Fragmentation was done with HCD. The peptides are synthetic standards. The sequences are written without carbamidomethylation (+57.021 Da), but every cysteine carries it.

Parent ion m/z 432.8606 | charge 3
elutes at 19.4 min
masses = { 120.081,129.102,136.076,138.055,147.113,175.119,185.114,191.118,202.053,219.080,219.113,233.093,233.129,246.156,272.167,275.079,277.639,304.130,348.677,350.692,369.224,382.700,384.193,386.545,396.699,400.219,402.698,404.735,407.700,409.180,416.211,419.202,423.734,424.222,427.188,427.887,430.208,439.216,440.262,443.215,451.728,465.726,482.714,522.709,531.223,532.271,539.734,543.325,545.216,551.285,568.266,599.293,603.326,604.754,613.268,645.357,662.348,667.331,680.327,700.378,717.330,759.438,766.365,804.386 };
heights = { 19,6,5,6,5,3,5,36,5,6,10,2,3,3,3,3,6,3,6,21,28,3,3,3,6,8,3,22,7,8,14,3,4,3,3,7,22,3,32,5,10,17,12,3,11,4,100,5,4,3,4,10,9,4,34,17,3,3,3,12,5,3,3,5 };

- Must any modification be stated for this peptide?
  No modification to report.

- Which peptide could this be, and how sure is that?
  AFNCHVEYEK
P(correct): 99%

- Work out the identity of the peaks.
  * 539.734 = y8²⁺
* 191.118 = a2
* 613.268 = y9²⁺
* 120.081 = F immonium
* 482.714 = y7²⁺
* 531.223 = y8-NH3²⁺
* 219.113 = b2
* 409.180 = y9³⁺
* 129.102 = y1-H2O
* 136.076 = Y immonium
* 147.113 = y1
* 804.386 = y6
* 568.266 = y4
* 604.754 = y9-NH3²⁺
* 402.698 = y6²⁺
* 427.188 = precursor-NH3³⁺
* 667.331 = y5
* 439.216 = y3
* 275.079 = NC internal